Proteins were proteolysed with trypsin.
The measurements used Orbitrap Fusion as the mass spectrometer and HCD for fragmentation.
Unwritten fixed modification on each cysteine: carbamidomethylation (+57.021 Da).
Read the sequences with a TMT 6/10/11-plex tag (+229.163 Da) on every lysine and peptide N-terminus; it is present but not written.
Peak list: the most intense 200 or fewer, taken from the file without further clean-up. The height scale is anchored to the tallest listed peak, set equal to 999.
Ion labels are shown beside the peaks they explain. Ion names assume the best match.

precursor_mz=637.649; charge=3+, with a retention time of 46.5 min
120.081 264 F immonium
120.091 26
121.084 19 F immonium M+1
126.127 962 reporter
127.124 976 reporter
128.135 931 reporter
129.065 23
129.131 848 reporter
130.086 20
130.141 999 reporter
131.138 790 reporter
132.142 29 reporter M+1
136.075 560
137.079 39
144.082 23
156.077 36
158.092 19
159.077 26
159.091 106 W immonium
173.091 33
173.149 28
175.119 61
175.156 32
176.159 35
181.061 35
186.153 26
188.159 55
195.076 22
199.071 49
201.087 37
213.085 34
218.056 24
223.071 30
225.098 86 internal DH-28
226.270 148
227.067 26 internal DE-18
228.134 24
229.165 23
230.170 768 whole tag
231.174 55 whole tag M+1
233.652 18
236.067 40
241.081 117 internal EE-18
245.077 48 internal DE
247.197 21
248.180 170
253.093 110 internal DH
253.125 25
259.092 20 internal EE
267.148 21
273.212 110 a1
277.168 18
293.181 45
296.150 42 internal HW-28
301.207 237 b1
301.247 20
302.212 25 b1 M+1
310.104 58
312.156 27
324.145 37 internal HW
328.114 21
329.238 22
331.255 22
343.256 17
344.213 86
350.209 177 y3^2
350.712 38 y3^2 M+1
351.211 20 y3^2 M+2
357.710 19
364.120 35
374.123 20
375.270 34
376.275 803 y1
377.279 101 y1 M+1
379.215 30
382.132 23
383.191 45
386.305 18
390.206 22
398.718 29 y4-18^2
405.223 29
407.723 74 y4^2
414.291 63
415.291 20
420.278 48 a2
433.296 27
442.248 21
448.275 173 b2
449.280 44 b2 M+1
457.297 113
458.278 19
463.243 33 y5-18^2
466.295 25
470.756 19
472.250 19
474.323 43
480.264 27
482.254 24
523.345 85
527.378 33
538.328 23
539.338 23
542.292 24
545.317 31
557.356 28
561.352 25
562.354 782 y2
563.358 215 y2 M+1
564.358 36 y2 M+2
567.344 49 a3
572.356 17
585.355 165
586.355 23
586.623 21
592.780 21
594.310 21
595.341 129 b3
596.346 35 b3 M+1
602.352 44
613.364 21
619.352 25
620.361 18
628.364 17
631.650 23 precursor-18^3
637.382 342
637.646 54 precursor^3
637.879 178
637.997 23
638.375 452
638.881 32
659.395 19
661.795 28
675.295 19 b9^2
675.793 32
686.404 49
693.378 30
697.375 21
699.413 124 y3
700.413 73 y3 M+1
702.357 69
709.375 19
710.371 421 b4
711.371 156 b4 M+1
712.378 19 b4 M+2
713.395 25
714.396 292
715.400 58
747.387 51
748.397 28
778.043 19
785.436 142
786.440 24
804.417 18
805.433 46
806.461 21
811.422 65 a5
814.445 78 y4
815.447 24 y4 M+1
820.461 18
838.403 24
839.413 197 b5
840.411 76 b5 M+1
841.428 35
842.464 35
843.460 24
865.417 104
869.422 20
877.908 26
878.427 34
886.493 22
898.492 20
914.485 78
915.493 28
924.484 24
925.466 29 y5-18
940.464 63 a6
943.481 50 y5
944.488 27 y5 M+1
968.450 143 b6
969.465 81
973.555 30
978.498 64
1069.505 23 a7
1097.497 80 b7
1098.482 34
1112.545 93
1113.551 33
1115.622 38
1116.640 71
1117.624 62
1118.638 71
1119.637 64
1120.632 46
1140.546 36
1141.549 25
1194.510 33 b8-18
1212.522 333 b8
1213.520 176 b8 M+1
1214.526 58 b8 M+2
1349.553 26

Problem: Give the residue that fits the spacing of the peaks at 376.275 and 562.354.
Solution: Gap 186.079: tryptophan (W), residue mass 186.079.

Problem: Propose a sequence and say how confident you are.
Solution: AFFDEEEDHWK
How sure: 0.99